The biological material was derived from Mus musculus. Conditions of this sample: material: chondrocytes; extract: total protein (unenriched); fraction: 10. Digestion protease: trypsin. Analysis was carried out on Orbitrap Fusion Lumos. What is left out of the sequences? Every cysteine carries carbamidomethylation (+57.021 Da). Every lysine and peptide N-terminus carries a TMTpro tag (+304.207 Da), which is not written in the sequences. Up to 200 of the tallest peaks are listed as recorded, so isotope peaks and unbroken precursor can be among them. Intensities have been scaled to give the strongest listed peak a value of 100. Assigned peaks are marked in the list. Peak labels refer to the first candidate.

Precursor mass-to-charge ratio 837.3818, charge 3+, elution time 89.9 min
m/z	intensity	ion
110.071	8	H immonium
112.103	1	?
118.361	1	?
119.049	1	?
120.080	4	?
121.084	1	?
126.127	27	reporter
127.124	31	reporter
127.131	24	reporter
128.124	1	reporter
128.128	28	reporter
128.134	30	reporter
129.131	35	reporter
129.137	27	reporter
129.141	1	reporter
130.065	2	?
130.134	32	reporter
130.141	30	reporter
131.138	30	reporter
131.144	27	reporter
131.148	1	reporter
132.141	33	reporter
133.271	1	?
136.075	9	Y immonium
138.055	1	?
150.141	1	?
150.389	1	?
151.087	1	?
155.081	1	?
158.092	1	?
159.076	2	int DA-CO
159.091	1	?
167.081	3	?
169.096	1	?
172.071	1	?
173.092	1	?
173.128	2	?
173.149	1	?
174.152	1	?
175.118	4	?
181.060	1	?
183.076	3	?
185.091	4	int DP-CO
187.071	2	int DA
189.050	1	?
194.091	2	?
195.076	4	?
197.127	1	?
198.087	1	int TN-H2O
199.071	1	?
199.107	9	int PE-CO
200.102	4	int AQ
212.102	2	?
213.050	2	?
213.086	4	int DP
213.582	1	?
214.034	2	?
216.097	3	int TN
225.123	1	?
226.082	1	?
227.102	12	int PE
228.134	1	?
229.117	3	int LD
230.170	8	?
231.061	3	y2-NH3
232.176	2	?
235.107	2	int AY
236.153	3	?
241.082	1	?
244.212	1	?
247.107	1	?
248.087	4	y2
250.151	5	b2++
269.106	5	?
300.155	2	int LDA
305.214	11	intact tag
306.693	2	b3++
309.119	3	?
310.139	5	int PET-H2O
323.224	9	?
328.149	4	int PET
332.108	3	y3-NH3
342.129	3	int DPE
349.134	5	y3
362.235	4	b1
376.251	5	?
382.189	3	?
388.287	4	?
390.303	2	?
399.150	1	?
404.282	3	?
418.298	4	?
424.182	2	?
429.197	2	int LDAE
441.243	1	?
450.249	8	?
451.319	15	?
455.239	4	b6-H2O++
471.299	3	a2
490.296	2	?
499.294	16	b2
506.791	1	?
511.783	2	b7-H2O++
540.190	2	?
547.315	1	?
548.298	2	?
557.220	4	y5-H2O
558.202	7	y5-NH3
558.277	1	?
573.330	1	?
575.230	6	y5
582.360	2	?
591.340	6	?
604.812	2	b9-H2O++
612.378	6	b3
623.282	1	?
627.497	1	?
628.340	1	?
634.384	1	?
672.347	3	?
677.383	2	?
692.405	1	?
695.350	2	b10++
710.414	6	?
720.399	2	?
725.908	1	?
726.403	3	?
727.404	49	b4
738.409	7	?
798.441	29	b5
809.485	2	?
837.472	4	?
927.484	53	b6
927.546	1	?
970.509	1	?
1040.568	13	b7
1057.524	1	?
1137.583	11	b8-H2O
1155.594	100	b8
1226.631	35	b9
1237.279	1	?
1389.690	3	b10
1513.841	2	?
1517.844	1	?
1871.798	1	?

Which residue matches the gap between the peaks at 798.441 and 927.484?
The residue mass of glutamate (E) is 129.043, which matches the gap of 129.043.

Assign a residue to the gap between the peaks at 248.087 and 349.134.
A difference of 101.047 is observed; it matches threonine (T), residue mass 101.048.

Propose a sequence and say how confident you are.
{"GHLDAELDAYMAQTDPETND": "99%"}

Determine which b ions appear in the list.
b1, b2, b3, b4, b5, b6, b7, b8, b9 and b10.

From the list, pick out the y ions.
y2, y3 and y5.

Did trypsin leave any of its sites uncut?
No missed cleavages.

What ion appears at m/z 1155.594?
m/z: 1155.594 | Ion: b8 | Description: the first 8 residues (GHLDAELD), charge 1+